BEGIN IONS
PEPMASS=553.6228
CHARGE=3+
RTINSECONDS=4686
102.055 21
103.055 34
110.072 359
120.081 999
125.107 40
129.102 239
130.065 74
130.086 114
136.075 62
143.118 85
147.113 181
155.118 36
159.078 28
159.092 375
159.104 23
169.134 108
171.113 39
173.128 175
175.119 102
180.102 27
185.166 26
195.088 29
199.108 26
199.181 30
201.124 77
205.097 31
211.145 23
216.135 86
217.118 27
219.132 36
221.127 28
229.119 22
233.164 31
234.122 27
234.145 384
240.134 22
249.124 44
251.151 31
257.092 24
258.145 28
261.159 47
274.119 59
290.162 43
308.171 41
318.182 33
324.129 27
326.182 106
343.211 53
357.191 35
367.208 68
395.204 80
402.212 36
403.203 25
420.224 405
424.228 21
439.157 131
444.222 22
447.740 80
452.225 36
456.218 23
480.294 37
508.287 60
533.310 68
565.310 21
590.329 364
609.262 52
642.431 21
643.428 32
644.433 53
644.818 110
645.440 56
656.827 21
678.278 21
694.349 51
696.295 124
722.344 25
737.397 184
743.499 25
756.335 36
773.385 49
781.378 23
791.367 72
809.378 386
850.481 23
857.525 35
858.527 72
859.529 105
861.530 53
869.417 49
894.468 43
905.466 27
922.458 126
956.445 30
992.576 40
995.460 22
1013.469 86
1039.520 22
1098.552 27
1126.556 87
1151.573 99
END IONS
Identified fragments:
147.113: y1
234.145: y2
420.224: y3
533.310: y4
590.329: y5
737.397: y6
850.481: y7
1151.573: y10
644.818: y11 2+
773.385: y14 2+
201.124: b2
258.145: b3
508.287: b5
565.310: b6
694.349: b7
809.378: b8
922.458: b9
1126.556: b11
129.102: y1-H2O
130.086: y1-NH3
216.135: y2-H2O
217.118: y2-NH3
402.212: y3-H2O
240.134: b3-H2O
791.367: b8-H2O
173.128: a2
480.294: a5
781.378: a8
894.468: a9
1098.552: a11
143.118: internal GL-CO
171.113: internal GL
195.088: internal HG
205.097: internal FG
229.119: internal DL
233.164: internal LF-CO
251.151: internal LH
261.159: internal LF
274.119: internal WS
308.171: internal GLH
318.182: internal LFG
324.129: internal HGQ[Deamidated]
357.191: internal GIW
395.204: internal SGLH
439.157: internal HGQ[Deamidated]D
444.222: internal GIWS
110.072: immonium H
120.081: immonium F
159.092: immonium W
Suggested sequence: LSGLHGQ[Deamidated]DLFGIWSK, probability 99%
Modifications: deamidation on Q7
Molecular formula: C77H115N19O22
Monoisotopic mass: 1657.8464 Da
Organism: Homo sapiens
Measured neutral mass: 1657.847 Da

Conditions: The biological source of the sample is Homo sapiens. Sample details: strain: VCaP; material: prostate cancer cell line. enzyme=trypsin. Instrument and fragmentation method: Q Exactive Plus, HCD.